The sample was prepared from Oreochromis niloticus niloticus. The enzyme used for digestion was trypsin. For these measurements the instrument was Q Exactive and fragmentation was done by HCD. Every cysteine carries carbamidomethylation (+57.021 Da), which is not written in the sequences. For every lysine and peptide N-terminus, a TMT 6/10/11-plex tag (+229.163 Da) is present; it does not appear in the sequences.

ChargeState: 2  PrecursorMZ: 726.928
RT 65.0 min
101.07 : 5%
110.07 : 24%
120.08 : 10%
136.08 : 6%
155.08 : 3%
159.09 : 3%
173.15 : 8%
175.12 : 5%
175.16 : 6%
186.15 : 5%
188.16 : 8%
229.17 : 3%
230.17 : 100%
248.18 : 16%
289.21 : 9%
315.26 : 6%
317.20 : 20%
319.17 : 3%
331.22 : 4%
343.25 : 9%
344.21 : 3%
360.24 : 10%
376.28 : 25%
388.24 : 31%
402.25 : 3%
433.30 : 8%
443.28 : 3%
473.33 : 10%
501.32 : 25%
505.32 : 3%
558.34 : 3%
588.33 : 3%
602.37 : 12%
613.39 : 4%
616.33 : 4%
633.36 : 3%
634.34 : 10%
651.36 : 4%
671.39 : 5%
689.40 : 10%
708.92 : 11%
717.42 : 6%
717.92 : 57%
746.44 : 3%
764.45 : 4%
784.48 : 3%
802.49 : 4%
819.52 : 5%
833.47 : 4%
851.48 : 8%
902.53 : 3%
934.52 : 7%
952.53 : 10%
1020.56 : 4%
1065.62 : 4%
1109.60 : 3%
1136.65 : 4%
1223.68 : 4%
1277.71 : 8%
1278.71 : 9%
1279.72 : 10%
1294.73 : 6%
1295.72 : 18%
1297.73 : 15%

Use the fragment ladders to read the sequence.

The neutral mass is 1451.841 Da for the 2+ precursor at m/z 726.928.

y ladder, read from the C-terminal end, beginning with water plus a proton (19.018):
y1 376.28: +357.26 = K(+229.16)
y(n) 764.45: +388.17 = a gap of unknown composition
y(n) 851.48: +87.03 = S
y(n) 952.53: +101.05 = T
y(n) 1065.62: +113.09 = L/I
Remaining mass between the last y ion and MH+: 387.23 = tentatively A + S, or G + T, after taking off the terminal +229.16, order unknown

Start at 1.007 (a proton) and follow the b series from the N-terminus:
b1 331.22: +330.21 = T with the terminal +229.16
b2 388.24: +57.02 = G
b3 501.32: +113.08 = L/I
b4 602.37: +101.05 = T
b5 689.40: +87.03 = S
b6 802.49: +113.09 = L/I
Between the last b ion and the whole peptide (MH+ - H2O): 632.35 = a gap of unknown composition

Between the cleavages of b 802.49 and y 376.28, by the precursor mass: 275.09 = tentatively M(+15.99) + Q, order unknown

Together the steps give TGLTSL[gap 275.09]K, with each open stretch written as its mass. L is written for L/I.

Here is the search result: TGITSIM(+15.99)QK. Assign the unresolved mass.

M(+15.99)Q weighs 275.094, for the gap of 275.09.
The peptide's calculated mass is 1451.842 Da.

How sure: high
Fragment matches:
376.28	y1
764.45	y4
851.48	y5
952.53	y6
1065.62	y7
331.22	b1
388.24	b2
501.32	b3
602.37	b4
689.40	b5
802.49	b6
633.36	y3-H2O
634.34	y3-NH3
746.44	y4-H2O
833.47	y5-H2O
934.52	y6-H2O
671.39	b5-H2O
784.48	b6-H2O
360.24	a2
473.33	a3
717.92	parent-H2O²⁺
101.07	imm. Q
230.17	tag ion